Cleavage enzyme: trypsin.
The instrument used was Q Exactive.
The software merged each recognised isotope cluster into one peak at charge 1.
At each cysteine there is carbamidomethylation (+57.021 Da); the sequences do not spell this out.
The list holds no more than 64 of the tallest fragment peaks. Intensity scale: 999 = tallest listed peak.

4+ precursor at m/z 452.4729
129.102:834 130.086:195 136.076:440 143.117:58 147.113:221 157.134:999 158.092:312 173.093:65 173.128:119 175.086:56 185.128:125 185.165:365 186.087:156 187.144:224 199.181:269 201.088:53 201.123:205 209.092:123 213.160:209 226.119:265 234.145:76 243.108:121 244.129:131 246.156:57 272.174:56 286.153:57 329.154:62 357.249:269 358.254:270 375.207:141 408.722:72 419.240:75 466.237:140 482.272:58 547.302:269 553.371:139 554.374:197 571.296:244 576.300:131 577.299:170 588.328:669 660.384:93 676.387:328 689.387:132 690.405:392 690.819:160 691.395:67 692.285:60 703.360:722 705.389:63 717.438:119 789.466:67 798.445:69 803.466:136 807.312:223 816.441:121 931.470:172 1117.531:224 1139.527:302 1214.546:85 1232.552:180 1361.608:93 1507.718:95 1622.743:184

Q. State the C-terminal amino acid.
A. Lysine, written K.

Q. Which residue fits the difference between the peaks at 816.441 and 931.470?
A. Spacing 115.029 -> aspartate (D), residue mass 115.027.

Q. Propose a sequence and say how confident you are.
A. AIDKFDGEDLDGRPMK
Estimated probability: 0.99
Other possibilities: n/a

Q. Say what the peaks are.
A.
  129.102 y(1)-18
  130.086 y(1)-17
  147.113 y(1)
  157.134 a(2)
  185.128 b(2)
  286.153 y(5)-17^2
  329.154 int(DGR)
  375.207 y(3)
  408.722 y(7)^2
  466.237 y(8)^2
  571.296 y(5)-17
  588.328 y(5)
  703.360 y(6)
  816.441 y(7)
  931.470 y(8)
  1117.531 y(10)
  1214.546 y(11)-18
  1232.552 y(11)
  1361.608 y(12)-18
  1507.718 y(13)
  1622.743 y(14)